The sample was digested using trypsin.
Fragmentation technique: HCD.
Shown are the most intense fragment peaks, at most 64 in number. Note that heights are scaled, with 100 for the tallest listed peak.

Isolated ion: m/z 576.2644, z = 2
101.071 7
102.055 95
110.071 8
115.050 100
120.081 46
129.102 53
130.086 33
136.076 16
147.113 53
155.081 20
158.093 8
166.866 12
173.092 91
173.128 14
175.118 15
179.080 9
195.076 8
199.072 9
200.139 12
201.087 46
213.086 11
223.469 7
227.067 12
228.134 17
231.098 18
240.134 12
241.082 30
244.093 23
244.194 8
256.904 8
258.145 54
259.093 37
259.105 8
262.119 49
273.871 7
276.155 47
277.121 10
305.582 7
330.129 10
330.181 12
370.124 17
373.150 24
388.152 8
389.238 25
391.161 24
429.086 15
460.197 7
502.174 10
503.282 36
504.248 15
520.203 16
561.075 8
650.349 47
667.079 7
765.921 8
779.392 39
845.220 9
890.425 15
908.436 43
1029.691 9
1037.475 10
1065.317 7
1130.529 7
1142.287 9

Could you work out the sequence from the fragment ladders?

Charge 2+ and m/z 576.2644 put the neutral mass of the precursor at 1150.514 Da.

y-ion ladder, read starting at the C-terminus, from H2O plus a proton (19.018):
y1 147.113: +128.095 = K
y2 276.155: +129.042 = E
y3 389.238: +113.083 = L/I
y4 503.282: +114.044 = N
y5 650.349: +147.067 = F
y6 779.392: +129.043 = E
y7 908.436: +129.044 = E
y8 1037.475: +129.039 = E
What is left from the last y ion to MH+: 114.05 = tentatively N, or G + G

b-ion series, N-terminus onward, starting at 1.007 (a proton):
b ion 115.050: +114.043 = tentatively N, or G + G
b ion 244.093: +129.043 = E
b ion 502.174: +258.081 = tentatively E + E

Combined: <gap 114.043>EEEFNLEK. These steps give only the mass of each gap. L = Leu or Ile.

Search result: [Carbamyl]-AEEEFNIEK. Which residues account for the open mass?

[Carbamyl]-A weighs 114.043, for the gap of 114.043.
Peptide mass: 1150.514 Da (calculated).

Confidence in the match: 99%
Interpreted peaks: 115.050: b1, 102.055: imm. E, 258.145: y2-H2O, 147.113: y1, 129.102: y1-H2O, 276.155: y2, 650.349: y5, 120.081: imm. F, 908.436: y7, 779.392: y6, 503.282: y4, 130.086: y1-NH3, 389.238: y3, 391.161: int(EFN), 373.150: int(EFN-H2O), 244.093: b2, 520.203: int(EEFN), 504.248: int(EFNI), 890.425: y7-H2O, 502.174: b4, 1037.475: y8